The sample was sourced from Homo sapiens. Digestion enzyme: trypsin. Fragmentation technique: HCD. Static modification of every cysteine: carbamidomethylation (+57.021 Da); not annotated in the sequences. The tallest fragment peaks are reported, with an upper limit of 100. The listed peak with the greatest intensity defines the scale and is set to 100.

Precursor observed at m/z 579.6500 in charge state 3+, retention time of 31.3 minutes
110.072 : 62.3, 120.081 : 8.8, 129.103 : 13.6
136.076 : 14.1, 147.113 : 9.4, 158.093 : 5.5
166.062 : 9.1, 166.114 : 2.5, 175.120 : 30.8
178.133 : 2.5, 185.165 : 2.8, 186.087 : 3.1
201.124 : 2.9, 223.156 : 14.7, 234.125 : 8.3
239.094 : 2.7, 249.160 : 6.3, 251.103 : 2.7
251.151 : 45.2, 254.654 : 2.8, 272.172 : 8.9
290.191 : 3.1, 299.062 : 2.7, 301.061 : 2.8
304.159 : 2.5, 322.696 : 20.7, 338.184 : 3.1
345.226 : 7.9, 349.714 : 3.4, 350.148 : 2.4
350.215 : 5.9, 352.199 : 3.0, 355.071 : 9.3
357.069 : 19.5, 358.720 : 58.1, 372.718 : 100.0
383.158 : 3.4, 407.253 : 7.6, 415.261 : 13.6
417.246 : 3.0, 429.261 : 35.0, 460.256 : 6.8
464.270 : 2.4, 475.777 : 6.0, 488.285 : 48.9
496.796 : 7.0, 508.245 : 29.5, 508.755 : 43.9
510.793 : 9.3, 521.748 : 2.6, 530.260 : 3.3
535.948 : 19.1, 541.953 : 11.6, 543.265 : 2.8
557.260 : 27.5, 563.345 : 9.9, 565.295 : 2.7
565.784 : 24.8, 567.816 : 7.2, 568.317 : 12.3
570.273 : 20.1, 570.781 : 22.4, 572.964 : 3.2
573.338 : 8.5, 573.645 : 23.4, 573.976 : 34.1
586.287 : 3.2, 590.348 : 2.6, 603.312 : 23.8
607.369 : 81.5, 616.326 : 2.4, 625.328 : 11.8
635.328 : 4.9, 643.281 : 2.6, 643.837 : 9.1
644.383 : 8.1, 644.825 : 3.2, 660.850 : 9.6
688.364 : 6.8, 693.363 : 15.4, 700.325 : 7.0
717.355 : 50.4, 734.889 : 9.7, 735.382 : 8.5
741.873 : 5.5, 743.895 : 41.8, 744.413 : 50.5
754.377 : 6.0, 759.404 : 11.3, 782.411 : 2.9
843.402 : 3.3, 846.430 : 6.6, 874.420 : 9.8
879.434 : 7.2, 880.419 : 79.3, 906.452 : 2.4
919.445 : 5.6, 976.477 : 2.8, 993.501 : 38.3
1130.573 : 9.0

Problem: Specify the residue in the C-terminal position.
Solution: That is arginine (R).

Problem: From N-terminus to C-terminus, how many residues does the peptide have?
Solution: A total of 14 residues.

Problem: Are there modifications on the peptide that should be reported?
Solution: Affirmative: deamidation on N10.

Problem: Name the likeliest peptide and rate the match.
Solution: RLHTVHLYNN(deam)ALER
Match confidence: probable, 90%

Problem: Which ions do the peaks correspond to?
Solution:
110.072 → H immonium
136.076 → Y immonium
158.093 → y1-NH3
175.120 → y1
201.124 → int TV
223.156 → int LH-CO
251.151 → int LH
254.654 → b4++
338.184 → int HTV
352.199 → int LHT
372.718 → b6++
407.253 → b3
417.246 → y3
429.261 → b7++
488.285 → y4
510.793 → b8++
565.784 → y9++
567.816 → b9++
573.645 → parent-H2O+++
573.976 → parent-NH3+++
586.287 → y5-NH3
590.348 → b5-NH3
603.312 → y5
607.369 → b5
616.326 → b10-H2O++
625.328 → b10++
660.850 → b11++
700.325 → y6-NH3
717.355 → y6
880.419 → y7
976.477 → y8-NH3
993.501 → y8
1130.573 → y9

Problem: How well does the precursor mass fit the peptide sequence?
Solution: With a calculated m/z of 579.6445, the error comes to +9.4 ppm.

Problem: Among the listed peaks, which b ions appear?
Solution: b3, b4, b5, b6, b7, b8, b9, b10 and b11.